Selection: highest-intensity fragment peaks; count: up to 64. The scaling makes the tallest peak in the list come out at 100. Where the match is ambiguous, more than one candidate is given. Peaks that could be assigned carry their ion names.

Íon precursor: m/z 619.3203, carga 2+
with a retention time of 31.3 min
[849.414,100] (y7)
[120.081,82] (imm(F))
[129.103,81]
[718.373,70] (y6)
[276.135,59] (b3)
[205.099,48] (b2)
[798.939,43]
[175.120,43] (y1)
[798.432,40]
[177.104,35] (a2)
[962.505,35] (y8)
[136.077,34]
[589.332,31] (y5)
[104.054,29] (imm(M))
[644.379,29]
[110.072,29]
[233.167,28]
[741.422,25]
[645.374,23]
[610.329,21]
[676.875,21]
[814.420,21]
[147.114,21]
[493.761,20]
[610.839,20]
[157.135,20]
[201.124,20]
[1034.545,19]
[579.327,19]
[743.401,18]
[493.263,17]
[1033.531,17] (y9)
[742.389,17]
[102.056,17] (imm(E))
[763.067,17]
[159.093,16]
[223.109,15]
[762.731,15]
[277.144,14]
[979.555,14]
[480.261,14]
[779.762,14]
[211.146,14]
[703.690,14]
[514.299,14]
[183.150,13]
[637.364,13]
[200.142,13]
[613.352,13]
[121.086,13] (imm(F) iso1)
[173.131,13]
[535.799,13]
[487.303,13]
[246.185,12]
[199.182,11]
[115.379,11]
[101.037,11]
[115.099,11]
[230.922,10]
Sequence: GFALMESVVER (99%)
Theoretical neutral mass: 1236.6173 Da | Share of listed intensity explained: 39% | From protein: RNA 2',3'-cyclic phosphodiesterase (DEACI_0345, A0A8S0X6E8) | Protein positions: 153-163 | Protein's organism: Acididesulfobacillus acetoxydans | Order not shown by the fragments: G1-F2, S7-E10

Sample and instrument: The sample material stems from Acididesulfobacillus acetoxydans. Sample conditions: strain: DSM 29876; material: cells; medium: anoxic basal medium with glycerol and yeast extract; time: mid-exponential phase; treatment: sulfate as electron acceptor (20 mM sulfate). Protease used: trypsin. Spectra were recorded on Orbitrap Exploris 480 using HCD fragmentation.